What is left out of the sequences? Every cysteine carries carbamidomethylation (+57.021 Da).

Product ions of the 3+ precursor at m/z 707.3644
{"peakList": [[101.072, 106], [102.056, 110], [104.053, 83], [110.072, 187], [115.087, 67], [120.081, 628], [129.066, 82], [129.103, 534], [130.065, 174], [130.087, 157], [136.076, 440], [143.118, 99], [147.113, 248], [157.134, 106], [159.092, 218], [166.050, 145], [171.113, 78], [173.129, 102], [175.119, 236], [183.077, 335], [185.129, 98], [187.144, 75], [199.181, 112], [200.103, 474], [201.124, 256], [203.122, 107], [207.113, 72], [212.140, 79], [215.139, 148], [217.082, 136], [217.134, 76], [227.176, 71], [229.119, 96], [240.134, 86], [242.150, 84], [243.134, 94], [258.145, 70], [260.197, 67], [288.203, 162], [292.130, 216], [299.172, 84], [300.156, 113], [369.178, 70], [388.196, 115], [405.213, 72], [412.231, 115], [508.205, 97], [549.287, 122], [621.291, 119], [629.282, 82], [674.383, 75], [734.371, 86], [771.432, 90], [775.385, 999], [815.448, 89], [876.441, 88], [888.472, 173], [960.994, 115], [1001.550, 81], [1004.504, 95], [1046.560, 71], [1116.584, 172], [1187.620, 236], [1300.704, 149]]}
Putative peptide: AQSEYQLLADIIPEHHQK, probability 99%
Modified residues: none
Formula: C94H146N26O30
Calculated monoisotopic mass: 2119.0698 Da
Mass error: +0.7 ppm
Bonds covered: 11 of 17
Residues whose order the peaks leave open: A1-Q2, S3-Y5, Q6-L7, P13-E14, H16-Q17
Peak identities: y1 (147.11); y3 (412.23); y4 (549.29); y6 (775.39); y6^2 (388.20); y7 (888.47); y8 (1001.55); y9 (1116.58); y10 (1187.62); y11 (1300.70); y13^2 (771.43); y16^2 (960.99); b2 (200.10); b9 (1004.50); y1-H2O (129.10); y1-NH3 (130.09); y2-NH3 (258.15); b2-NH3 (183.08); int(LA-CO) (157.13); int(LA) (185.13); int(LL-CO) (199.18); int(DI-CO) (201.12); int(SE) (217.08); int(LL) (227.18); int(DI) (229.12); int(QL) (242.15); int(YQ) (292.13); int(LAD) (300.16); int(YQL) (405.21); int(QSEY) (508.21); int(PEHHQ) (629.28); imm Q (101.07); imm E (102.06); imm H (110.07); imm Y (136.08)

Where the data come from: Organism: Homo sapiens. Experimental condition: material: bladder tissue; method: LC-MS/MS, Q Exactive HF. The fragmentation method was HCD.